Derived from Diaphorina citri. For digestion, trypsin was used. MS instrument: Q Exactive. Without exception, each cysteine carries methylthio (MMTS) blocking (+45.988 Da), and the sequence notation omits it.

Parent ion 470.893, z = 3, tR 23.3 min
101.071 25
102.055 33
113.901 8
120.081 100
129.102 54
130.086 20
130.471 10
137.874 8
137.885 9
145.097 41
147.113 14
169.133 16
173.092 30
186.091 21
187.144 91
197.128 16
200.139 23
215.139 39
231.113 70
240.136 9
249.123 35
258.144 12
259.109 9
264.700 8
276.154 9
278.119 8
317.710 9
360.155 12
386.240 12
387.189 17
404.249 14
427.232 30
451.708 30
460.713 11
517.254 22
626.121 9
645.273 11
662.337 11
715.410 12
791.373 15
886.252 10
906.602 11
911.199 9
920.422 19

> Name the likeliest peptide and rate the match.
EFTLEEEEKEK
Chance of being right: 0.99
Other possibilities: none found

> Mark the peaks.
102.055 (a1), 120.081 (imm(F)), 129.102 (y1-H2O), 130.086 (y1-NH3), 147.113 (y1), 187.144 (internal-TL-CO), 197.128 (internal-TL-H2O), 215.139 (internal-TL), 249.123 (a2), 258.144 (y2-H2O), 259.109 (b2-H2O), 276.154 (y2), 360.155 (b3-H2O), 386.240 (y3-H2O), 387.189 (y6-H2O²⁺), 404.249 (y3), 451.708 (y7-H2O²⁺), 460.713 (y7²⁺), 517.254 (y8²⁺), 662.337 (y5), 791.373 (y6), 920.422 (y7)